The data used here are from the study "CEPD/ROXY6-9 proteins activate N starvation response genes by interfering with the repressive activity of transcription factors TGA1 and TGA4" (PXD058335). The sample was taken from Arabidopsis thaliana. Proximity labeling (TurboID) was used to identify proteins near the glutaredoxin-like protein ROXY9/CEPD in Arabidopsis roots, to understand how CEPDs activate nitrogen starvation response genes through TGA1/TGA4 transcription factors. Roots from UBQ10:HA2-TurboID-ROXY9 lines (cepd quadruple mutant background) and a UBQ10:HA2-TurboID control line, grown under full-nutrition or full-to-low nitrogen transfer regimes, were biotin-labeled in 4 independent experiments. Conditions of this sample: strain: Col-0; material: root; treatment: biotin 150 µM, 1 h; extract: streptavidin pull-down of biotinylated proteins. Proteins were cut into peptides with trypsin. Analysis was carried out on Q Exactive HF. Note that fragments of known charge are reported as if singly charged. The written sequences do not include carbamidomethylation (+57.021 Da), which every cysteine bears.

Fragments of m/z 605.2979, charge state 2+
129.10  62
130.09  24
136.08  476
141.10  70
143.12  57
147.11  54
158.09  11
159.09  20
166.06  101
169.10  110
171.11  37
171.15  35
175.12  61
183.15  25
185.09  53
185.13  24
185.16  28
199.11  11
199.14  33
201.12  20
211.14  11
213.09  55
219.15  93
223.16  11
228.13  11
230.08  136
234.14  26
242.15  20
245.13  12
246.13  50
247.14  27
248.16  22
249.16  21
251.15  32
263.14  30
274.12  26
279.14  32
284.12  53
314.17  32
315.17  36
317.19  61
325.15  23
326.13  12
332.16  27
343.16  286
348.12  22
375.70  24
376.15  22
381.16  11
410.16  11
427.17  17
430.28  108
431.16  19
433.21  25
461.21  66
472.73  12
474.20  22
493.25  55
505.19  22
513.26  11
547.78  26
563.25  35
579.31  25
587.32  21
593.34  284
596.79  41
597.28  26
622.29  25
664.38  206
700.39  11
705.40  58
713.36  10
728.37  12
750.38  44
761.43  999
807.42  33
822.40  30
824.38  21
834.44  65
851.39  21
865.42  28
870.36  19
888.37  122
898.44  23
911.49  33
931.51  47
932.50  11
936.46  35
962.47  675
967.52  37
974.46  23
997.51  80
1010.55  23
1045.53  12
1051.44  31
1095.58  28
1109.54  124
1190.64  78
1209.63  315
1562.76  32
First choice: DPYEVLCVSK - 99%
Modified residues: only the fixed ones
Monoisotopic mass: 1208.5747 Da
Bonds covered: 7 of 9
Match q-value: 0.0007
Order not fixed by the main ion series: V5-L6, C7-V8
Fragment assignments: Y immonium = 136.08 | y8 = 997.51 | y7 = 834.44 | y1-H2O = 129.10 | y6 = 705.40 | b2 = 213.09 | y4 = 493.25 | y1 = 147.11 | a2 = 185.09 | precursor-NH3^2 = 596.79 | y2 = 234.14 | y9^2 = 547.78 | y1-NH3 = 130.09 | b4 = 505.19 | b3 = 376.15